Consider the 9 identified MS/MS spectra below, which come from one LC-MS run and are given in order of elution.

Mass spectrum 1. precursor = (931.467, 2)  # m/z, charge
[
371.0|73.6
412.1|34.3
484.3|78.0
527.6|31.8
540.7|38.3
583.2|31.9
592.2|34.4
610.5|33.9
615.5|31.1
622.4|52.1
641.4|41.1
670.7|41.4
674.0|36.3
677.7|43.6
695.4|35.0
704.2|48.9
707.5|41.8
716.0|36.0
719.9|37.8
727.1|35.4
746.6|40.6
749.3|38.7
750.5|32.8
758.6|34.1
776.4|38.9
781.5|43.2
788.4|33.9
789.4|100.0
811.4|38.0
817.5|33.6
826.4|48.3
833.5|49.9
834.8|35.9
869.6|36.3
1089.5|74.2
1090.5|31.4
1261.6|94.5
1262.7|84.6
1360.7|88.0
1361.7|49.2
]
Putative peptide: DATTIVGDGSTQEAVNKR
Reliability: 90%
Modified residues: none
Matched intensity: 29%
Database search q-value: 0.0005
Protein: RuBisCO large subunit-binding protein subunit beta, chloroplastic (LOC101253117, A0A3Q7ECG0)
Taxon: Solanum lycopersicum
Peak annotations:
b5-H2O: 484.3
b6-H2O: 583.2
y10: 1089.5
y10+i: 1090.5
y12: 1261.6
y12+i: 1262.7
y13: 1360.7
y13+i: 1361.7

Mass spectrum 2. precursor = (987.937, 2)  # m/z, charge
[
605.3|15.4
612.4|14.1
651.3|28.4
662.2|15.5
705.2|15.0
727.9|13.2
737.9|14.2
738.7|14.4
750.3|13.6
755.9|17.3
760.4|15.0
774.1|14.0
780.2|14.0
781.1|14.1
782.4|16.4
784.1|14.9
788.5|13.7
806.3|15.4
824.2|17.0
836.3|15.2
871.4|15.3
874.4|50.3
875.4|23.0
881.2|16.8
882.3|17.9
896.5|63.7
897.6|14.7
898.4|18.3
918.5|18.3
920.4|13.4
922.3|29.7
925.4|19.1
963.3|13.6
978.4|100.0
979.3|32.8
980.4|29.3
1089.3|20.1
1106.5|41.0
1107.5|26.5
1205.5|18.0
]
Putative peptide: FEYTDNVQPTETSSGGSR
Reliability: 90%
Modified residues: none
Matched intensity: 26%
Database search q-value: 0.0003
Protein: Arf-GAP domain-containing protein (LOC101244022, A0A3Q7HRB7)
Taxon: Solanum lycopersicum
Peak annotations:
y7: 651.3
y8: 780.2
y10: 978.4
y11: 1106.5
y11+i: 1107.5
y12: 1205.5

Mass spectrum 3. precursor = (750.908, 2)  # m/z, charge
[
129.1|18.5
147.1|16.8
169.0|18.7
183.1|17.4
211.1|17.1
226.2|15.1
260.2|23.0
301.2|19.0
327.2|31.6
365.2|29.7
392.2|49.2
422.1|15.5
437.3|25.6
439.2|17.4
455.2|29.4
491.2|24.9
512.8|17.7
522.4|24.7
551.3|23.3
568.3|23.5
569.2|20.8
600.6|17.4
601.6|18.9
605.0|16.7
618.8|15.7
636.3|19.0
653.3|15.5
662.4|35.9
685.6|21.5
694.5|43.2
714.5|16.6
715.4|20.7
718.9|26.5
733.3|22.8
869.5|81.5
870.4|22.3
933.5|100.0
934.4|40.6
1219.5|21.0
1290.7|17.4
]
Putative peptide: IPAGTQPGTTLVM(+15.99)AK
Reliability: 90%
Modified residues: oxidation on M13
Matched intensity: 39%
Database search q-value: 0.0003
Protein: Uncharacterized protein (LOC101246094, A0A3Q7EQV5)
Taxon: Solanum lycopersicum
Peak annotations:
y1-H2O: 129.1
y1: 147.1
a2: 183.1
b2: 211.1
y3: 365.2
b5-H2O: 422.1
y10-H2O²⁺: 522.4
b6-NH3: 551.3
b6: 568.3
y14²⁺: 694.5
y9: 933.5
y9+i: 934.4
y12: 1219.5
y13: 1290.7

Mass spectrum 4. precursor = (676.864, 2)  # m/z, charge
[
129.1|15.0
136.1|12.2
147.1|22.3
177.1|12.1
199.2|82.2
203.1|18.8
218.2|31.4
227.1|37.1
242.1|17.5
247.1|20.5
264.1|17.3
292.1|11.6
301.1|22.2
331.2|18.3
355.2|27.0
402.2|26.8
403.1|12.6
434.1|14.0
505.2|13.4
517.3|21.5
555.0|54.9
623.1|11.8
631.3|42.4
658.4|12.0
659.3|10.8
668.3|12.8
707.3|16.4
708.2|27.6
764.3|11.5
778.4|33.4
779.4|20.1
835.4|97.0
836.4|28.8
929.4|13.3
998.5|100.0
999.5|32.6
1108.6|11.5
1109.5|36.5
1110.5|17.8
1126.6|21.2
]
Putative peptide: LLQYGFNDAIAK
Reliability: 99%
Modified residues: none
Matched intensity: 71%
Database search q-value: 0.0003
Protein: Sugar phosphate transporter domain-containing protein (A0A3Q7IBM9)
Taxon: Solanum lycopersicum
Peak annotations:
y1-H2O: 129.1
imm(Y): 136.1
y1: 147.1
a2: 199.2
y2: 218.2
b2: 227.1
y3: 331.2
b3: 355.2
y4: 402.2
y5: 517.3
y10-H2O²⁺: 555.0
y6: 631.3
y7: 778.4
y7+i: 779.4
y8: 835.4
y9: 998.5
y9+i: 999.5
y10-H2O: 1108.6
y10-NH3: 1109.5
y10-NH3+i: 1110.5
y10: 1126.6

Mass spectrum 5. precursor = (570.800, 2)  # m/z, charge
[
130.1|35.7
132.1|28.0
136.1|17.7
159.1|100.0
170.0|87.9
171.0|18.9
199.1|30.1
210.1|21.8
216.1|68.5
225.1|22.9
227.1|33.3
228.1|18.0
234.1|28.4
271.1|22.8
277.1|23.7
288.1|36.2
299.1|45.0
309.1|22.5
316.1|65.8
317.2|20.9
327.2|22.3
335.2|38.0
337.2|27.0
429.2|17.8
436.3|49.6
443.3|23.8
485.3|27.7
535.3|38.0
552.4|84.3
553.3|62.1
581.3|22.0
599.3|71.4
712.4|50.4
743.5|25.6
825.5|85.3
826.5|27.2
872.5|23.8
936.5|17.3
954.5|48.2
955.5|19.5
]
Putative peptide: WELIYTTSK
Reliability: 99%
Modified residues: none
Matched intensity: 41%
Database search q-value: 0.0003
Protein: Plastid lipid-associated protein/fibrillin conserved domain-containing protein (LOC101251147, A0A3Q7IWK3)
Taxon: Solanum lycopersicum
Peak annotations:
y1-NH3: 130.1
imm(Y): 136.1
y2: 234.1
a2: 288.1
b2: 316.1
y3: 335.2
b3: 429.2
y4: 436.3
y5-H2O: 581.3
y5: 599.3
y6: 712.4
y7: 825.5
y7+i: 826.5
y8-H2O: 936.5
y8: 954.5
y8+i: 955.5

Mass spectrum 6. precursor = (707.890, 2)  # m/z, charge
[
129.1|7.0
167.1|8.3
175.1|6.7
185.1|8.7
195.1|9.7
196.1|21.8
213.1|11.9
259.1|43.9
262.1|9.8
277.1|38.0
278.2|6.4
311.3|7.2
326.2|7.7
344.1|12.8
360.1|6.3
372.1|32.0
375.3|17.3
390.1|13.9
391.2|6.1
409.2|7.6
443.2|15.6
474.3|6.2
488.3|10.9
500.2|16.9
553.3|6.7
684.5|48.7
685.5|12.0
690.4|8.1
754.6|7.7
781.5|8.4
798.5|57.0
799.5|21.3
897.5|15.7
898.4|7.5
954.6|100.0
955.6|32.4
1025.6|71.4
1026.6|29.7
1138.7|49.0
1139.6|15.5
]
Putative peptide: EM(+15.99)LAGVNPVIISR
Reliability: 99%
Modified residues: oxidation on M2
Matched intensity: 82%
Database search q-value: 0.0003
Peak annotations:
y1: 175.1
b2-H2O: 259.1
y2: 262.1
b2: 277.1
b3-H2O: 372.1
y3: 375.3
b3: 390.1
b4-H2O: 443.2
y4: 488.3
b5-H2O: 500.2
y6: 684.5
y6+i: 685.5
y7-NH3: 781.5
y7: 798.5
y7+i: 799.5
y8: 897.5
y8+i: 898.4
y9: 954.6
y9+i: 955.6
y10: 1025.6
y10+i: 1026.6
y11: 1138.7
y11+i: 1139.6

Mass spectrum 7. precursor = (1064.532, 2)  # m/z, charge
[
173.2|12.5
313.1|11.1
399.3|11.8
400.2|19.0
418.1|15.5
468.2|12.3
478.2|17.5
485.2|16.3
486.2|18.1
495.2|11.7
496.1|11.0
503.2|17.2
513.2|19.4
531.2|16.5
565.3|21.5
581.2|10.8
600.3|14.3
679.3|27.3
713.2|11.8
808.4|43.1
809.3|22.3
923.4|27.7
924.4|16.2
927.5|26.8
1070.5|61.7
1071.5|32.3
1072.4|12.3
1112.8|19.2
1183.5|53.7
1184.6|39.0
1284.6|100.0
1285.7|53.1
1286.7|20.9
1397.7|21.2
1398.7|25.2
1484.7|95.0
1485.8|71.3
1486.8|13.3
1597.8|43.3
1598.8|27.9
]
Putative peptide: GGTDSIISLTLFDENGYGIR
Reliability: 99%
Modified residues: none
Matched intensity: 80%
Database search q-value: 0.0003
Protein: PLAT domain-containing protein (LOC101262805, A0A3Q7G505)
Taxon: Solanum lycopersicum
Peak annotations:
b4-H2O: 313.1
b5-H2O: 400.2
b5: 418.1
a6: 503.2
b6-H2O: 513.2
b6: 531.2
y5: 565.3
y6: 679.3
b8-H2O: 713.2
y7: 808.4
y7+i: 809.3
y8: 923.4
y8+i: 924.4
b10-H2O: 927.5
y9: 1070.5
y9+i: 1071.5
y10: 1183.5
y10+i: 1184.6
y11: 1284.6
y11+i: 1285.7
y12: 1397.7
y13: 1484.7
y13+i: 1485.8
y14: 1597.8
y14+i: 1598.8

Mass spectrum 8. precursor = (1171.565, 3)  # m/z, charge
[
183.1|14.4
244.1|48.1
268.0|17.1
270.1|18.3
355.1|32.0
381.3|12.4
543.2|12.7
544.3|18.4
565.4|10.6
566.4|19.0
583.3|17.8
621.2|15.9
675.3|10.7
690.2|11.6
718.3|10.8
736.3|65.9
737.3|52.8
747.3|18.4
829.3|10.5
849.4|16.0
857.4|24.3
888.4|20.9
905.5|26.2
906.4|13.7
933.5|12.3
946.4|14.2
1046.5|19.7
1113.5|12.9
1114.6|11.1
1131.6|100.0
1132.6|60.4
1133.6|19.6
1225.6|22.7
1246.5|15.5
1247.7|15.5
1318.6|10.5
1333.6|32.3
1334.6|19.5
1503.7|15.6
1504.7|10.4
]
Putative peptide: QSLSYLDGSLPGDFGFDPLGLSDPEGTGGFIEPK
Reliability: 90%
Modified residues: none
Matched intensity: 54%
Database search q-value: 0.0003
Protein: Chlorophyll a-b binding protein, chloroplastic (CAB-8, A0A3Q7IAX8)
Taxon: Solanum lycopersicum
Peak annotations:
y2: 244.1
y3-H2O: 355.1
y11²⁺: 566.4
b6-NH3: 675.3
y7: 747.3
y17²⁺: 857.4
y9-NH3: 888.4
y9: 905.5
y9+i: 906.4
b10-H2O: 1046.5
y11-H2O: 1113.5
y11-H2O+i: 1114.6
y11: 1131.6
y11+i: 1132.6
y12: 1246.5
y13 or b13: 1333.6
y15: 1503.7
y15+i: 1504.7

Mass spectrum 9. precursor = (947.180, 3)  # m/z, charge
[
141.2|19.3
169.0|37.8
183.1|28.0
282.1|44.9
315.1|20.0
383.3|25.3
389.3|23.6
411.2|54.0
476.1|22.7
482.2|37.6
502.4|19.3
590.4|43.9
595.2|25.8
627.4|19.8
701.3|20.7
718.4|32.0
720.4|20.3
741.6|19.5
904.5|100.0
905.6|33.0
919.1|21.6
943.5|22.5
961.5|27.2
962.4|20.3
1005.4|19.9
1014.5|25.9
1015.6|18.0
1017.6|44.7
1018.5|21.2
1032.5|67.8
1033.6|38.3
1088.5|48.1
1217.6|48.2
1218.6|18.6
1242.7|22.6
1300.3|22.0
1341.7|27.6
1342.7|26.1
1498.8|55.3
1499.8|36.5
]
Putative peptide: LGFLASGTDVAPIVPALEAIWQNSLEK
Reliability: 99%
Modified residues: none
Matched intensity: 69%
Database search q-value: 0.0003
Protein: Protein kinase domain-containing protein (ABC1K1, A0A3Q7HQ40)
Taxon: Solanum lycopersicum
Peak annotations:
y3: 389.3
y4: 476.1
b5: 502.4
y5: 590.4
y6-NH3 or y12²⁺: 701.3
y6: 718.4
b15²⁺: 720.4
y7: 904.5
y7+i: 905.6
b10-H2O: 943.5
b10: 961.5
b10+i: 962.4
b11-H2O: 1014.5
b11-H2O+i: 1015.6
y8: 1017.6
y8+i: 1018.5
b11: 1032.5
b11+i: 1033.6
y9: 1088.5
y10: 1217.6
y10+i: 1218.6
b13: 1242.7
b14: 1341.7
b14+i: 1342.7
y13: 1498.8
y13+i: 1499.8

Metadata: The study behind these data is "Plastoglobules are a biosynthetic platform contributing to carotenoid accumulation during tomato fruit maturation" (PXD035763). This sample is of Solanum lycopersicum origin. The sample: strain: Micro-Tom; material: fruit plastoglobules. The protease here was trypsin. The peptides were measured on Orbitrap Exploris 480. Expect fragment mass errors of up to 0.5 m/z.